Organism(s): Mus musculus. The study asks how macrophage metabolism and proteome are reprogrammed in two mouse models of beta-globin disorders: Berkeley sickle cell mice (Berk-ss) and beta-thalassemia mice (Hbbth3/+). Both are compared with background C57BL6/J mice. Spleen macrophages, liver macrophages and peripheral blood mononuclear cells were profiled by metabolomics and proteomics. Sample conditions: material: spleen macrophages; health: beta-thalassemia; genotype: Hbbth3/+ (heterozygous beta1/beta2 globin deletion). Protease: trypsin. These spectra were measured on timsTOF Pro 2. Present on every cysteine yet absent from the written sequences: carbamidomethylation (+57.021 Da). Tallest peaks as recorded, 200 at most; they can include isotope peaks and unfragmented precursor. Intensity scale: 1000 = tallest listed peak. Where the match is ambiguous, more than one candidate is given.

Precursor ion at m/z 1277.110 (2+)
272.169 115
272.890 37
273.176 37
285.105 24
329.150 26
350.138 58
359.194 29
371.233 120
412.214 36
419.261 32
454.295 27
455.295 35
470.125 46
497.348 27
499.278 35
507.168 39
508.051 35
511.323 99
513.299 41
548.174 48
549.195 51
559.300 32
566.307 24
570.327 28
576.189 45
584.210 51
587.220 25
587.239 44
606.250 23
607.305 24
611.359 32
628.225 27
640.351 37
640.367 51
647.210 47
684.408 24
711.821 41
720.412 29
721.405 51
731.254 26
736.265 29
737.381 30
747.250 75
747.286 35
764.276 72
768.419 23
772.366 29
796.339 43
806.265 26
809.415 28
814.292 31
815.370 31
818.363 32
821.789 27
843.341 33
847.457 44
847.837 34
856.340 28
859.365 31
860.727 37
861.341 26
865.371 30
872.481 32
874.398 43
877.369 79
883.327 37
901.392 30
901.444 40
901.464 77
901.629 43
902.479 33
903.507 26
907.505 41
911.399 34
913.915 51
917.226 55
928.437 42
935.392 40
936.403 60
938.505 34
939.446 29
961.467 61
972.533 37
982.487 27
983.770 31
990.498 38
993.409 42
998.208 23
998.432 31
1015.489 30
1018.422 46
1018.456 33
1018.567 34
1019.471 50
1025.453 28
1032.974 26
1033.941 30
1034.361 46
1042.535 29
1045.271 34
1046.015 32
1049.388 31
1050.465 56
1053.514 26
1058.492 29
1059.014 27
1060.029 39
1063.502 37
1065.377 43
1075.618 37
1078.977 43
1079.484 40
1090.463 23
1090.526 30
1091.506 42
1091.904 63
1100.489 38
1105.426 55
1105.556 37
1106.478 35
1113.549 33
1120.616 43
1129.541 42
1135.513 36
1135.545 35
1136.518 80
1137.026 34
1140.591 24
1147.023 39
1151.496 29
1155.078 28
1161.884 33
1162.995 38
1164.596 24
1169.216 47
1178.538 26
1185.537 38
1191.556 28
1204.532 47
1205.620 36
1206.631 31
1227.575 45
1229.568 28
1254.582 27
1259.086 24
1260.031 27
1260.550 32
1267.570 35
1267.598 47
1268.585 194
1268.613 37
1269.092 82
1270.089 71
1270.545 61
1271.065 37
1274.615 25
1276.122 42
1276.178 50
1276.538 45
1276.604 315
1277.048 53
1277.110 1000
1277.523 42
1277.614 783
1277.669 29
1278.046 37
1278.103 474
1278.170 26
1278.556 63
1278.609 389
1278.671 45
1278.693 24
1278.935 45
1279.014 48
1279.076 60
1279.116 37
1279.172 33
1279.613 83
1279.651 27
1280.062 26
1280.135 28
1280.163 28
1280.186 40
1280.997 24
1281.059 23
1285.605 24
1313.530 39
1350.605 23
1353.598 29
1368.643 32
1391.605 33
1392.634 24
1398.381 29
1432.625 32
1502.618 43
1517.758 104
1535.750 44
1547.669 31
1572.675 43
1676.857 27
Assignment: ALVIGGEACM[Oxidation]WGEYVDSTNLVPR (0.90)
PTMs: oxidation on M10 | Formula: C111H173N29O36S2 | Bond coverage: 10 of 22 | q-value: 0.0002 | Taxon: Mus musculus | Measured neutral mass: 2552.205 Da
Assigned peaks: y2+ at 272.169 | y3+ at 371.233 | b5+ at 454.295 | b6+ at 511.323 | b7+ at 640.367 | y7-H2O+ at 768.419 | y8+ at 901.464 | b10+ at 1018.456 | y18++ at 1050.465 | y19++ at 1078.977 | y19++ M+1 at 1079.484 | y20++ at 1135.513 | b11+ at 1204.532 | parent-NH3++ at 1268.585 | parent-NH3++ M+1 at 1269.092 | y11-H2O+ at 1274.615 | parent++ at 1277.110 | parent++ M+1 at 1277.614 | y13-H2O+ at 1517.758 | y13+ at 1535.750